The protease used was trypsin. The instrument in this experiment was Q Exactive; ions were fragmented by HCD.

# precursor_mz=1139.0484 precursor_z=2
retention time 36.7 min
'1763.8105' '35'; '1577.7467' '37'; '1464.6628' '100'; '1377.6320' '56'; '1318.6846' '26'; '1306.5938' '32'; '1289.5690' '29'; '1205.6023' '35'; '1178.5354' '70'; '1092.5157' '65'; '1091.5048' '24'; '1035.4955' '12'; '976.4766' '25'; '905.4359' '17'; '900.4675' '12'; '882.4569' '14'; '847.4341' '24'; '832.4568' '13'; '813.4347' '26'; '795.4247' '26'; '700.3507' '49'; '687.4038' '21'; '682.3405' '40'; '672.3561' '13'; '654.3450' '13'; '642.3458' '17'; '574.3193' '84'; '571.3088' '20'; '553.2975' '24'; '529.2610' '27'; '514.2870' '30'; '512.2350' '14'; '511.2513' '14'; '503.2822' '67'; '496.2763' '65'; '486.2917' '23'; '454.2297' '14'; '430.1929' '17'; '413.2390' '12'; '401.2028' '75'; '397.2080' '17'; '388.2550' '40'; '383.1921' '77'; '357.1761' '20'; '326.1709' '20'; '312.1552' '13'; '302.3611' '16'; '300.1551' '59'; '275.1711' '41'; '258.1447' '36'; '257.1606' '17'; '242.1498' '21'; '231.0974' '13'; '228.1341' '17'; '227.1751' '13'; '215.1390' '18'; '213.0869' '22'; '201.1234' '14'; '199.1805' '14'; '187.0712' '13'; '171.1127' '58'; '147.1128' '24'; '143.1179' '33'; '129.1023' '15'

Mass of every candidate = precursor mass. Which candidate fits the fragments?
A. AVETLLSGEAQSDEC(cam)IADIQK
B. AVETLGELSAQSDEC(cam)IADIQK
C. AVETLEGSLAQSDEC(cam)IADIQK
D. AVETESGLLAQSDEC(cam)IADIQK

(B)

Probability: 99%
What each peak is: y(13)+ (1464.6628), y(5)+ (574.3193), b(4)-H2O+ (383.1921), b(4)+ (401.2028), y(10)+ (1178.5354), y(4)+ (503.2822), b(5)-H2O+ (496.2763), b(3)+ (300.1551), b(2)+ (171.1127), y(12)+ (1377.6320), b(7)+ (700.3507), y(2)+ (275.1711), b(7)-H2O+ (682.3405), y(3)+ (388.2550), y(14)+ (1577.7467), y(2)-NH3+ (258.1447), y(16)+ (1763.8105), a(2)+ (143.1179), y(11)+ (1306.5938), b(5)+ (514.2870), y(11)-NH3+ (1289.5690), b(8)-H2O+ (795.4247), b(8)+ (813.4347), y(8)+ (976.4766), y(1)+ (147.1128), b(6)-H2O+ (553.2975), y(7)+ (847.4341), y(9)+ (1091.5048), a(5)+ (486.2917), internal ET-H2O (213.0869), y(6)+ (687.4038), internal IQ (242.1498), internal DIQ (357.1761), b(6)+ (571.3088), internal TL (215.1390), y(2)-H2O+ (257.1606), y(1)-H2O+ (129.1023), internal LS (201.1234), b(9)-H2O+ (882.4569), internal ET (231.0974), internal GE (187.0712), a(7)+ (672.3561), internal LGEL (413.2390), b(9)+ (900.4675)